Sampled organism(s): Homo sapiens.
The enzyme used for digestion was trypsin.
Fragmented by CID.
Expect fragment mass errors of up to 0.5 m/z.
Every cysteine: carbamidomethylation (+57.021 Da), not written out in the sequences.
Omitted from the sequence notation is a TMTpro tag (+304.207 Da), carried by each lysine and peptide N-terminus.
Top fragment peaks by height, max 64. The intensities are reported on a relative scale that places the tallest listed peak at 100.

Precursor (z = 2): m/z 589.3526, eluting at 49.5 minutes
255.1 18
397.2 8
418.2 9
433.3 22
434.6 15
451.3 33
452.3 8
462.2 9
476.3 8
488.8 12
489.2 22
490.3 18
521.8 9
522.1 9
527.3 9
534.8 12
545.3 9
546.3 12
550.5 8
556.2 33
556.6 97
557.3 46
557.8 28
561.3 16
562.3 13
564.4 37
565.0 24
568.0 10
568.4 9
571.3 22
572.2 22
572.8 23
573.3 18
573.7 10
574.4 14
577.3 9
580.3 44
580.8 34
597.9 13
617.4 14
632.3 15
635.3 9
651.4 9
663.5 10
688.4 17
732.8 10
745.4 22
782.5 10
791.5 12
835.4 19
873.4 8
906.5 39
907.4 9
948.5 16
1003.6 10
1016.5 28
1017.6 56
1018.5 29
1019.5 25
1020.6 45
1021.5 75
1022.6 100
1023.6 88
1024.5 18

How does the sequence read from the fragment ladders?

Taking the precursor at m/z 589.3526 with its charge of 2+, we get a neutral mass of 1176.691 Da.

With water plus a proton (19.018) as the starting point, the y ladder from the C-terminus reads:
y(n) 561.3: +542.3 = residues left unassigned
y(n) 632.3: +71.0 = A
y(n) 745.4: +113.1 = L/I
From the last y ion up to MH+: 432.3 = Q with the terminal +304.21

The b series is read from the N-terminus and starts from a proton (1.007):
b1 433.3: +432.3 = Q with the terminal +304.21
b2 546.3: +113.0 = L/I
b3 617.4: +71.1 = A
b4 688.4: +71.0 = A
b5 835.4: +147.0 = F
b6 906.5: +71.1 = A
b7 1003.6: +97.1 = P
The gap from the last b ion to the whole peptide (MH+, less water) is 156.1, which corresponds to R

For the matched peptide, QLAAFAPR, the calculated mass is 1176.694 Da. The mass differences alone cannot distinguish L from I.

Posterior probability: 0.99
Peaks accounted for:
m/z 255.1: y2-NH3
m/z 433.3: b1
m/z 546.3: b2
m/z 561.3: y5
m/z 580.3: p-H2O²⁺
m/z 617.4: b3
m/z 632.3: y6
m/z 688.4: b4
m/z 745.4: y7
m/z 835.4: b5
m/z 906.5: b6
m/z 907.4: b6 iso1
m/z 1003.6: b7